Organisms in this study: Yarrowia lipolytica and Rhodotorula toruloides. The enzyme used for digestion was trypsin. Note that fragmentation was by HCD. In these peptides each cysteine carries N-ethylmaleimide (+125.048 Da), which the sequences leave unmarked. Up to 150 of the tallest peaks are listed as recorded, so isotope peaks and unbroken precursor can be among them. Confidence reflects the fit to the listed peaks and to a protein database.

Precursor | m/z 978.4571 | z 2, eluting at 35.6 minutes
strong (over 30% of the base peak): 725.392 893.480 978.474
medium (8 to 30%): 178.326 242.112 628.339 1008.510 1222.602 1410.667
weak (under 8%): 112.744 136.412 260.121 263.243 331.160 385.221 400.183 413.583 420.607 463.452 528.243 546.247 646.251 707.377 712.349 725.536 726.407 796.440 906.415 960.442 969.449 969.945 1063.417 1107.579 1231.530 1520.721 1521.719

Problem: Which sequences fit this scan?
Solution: STAASQGMDVDPAPPQQQK, 99%

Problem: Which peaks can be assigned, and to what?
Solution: 242.11 [b3-18], 260.12 [b3], 331.16 [b4], 385.22 [y3-18], 400.18 [b5-18], 528.24 [b6-18], 546.25 [b6], 628.34 [y5], 725.39 [y6], 893.48 [y8], 969.45 [parent-18^2+], 969.95 [parent-18^2+ isotope], 1008.51 [y9], 1107.58 [y10], 1222.60 [y11], 1231.53 [b13], 1410.67 [y13], 1520.72 [y14-18], 1521.72 [y14-18 isotope]

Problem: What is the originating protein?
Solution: BY PROTMAP: gi|472587423|gb|EMS24922.1| protein bcp1 [Rhodosporidium toruloides NP11] gi|647401355|emb|CDR47529.1| RHTO0S14e04918g1_1 [Rhodosporidium toruloides] (FGENESH: predicted gene_2.700, A0A0K3CAV2, Rhodotorula toruloides), residues 5 to 23.

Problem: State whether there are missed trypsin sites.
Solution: None were missed.

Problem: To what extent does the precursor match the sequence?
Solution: The calculated m/z equals 978.4600; accordingly, the error equals -3.0 ppm.